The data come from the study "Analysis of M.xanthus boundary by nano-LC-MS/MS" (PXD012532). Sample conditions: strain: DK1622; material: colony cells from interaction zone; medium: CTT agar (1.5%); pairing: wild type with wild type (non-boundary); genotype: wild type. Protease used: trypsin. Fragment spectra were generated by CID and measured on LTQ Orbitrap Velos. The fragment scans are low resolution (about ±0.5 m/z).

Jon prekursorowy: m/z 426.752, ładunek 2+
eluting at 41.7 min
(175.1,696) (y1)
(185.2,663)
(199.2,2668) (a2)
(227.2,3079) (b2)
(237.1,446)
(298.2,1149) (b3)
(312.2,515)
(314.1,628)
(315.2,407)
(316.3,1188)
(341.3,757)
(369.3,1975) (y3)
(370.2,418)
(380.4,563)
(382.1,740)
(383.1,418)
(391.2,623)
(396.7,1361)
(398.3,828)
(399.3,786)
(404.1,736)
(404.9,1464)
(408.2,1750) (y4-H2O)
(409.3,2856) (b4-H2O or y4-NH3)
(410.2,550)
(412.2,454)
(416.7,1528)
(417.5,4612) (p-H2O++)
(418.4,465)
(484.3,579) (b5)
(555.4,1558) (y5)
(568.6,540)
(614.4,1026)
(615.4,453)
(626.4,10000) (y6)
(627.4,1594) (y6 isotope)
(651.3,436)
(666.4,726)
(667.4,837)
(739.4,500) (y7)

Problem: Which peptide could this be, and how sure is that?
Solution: ILAEGPPR
Match confidence: 95%

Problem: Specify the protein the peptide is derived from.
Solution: NAD-dependent epimerase/dehydratase family protein (MXAN_1416, Q1DCF0), residues 73 to 80; number of other genes with the same peptide: 1.

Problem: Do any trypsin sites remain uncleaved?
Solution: Count: 0.

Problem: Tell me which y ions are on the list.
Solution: y1, y3, y5, y6 and y7.

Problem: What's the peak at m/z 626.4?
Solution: What appears at m/z 626.4 is y6, namely the last 6 residues (AEGPPR), charge 1+.